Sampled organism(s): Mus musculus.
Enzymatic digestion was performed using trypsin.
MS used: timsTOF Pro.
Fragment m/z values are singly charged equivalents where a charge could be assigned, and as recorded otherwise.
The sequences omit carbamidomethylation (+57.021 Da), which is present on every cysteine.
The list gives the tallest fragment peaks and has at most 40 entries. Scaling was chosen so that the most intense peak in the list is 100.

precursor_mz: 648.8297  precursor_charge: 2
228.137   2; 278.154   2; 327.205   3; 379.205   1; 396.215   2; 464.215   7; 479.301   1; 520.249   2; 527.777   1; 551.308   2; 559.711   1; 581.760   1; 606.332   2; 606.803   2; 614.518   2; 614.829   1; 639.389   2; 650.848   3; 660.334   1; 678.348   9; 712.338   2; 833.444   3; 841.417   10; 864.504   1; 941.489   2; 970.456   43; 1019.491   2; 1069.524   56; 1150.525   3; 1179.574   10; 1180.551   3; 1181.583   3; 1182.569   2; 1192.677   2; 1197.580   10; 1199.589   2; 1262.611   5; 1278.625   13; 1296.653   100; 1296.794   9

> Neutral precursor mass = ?
Result 1295.645 Da; calc: (m/z − 1.00728) × 2.

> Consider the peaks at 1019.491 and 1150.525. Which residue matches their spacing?
The observed gap, 131.034, agrees with the residue mass of methionine (M), 131.040.

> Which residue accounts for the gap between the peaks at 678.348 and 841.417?
For a gap of 163.069, the match is tyrosine (Y), with residue mass 163.063.

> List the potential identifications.
VQVEYK[hydroxyisobutyryl]GEMK
P(correct): 90%

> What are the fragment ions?
y2 278.154; y4 464.215; y5 678.348; y6 841.417; y7 970.456; y8 1069.524; y9 1197.580; b2 228.137; b3 327.205; b6 833.444; b8 1019.491; b9 1150.525; y5-H2O 660.334; y9-H2O 1179.574; y9-NH3 1180.551; precursor 1296.653

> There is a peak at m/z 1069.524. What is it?
You are looking at y8 at m/z 1069.524, which corresponds to the last 8 residues (VEYKGEMK), charge 1+.

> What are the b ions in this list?
b2, b3, b6, b8 and b9.

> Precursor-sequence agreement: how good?
Referenced to the computed m/z of 648.8288, the error is +1.3 ppm.

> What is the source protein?
Heat shock-related 70 kDa protein 2 (Hspa2, P17156), residues 104 to 113 (not unique: other genes encoding it, 1).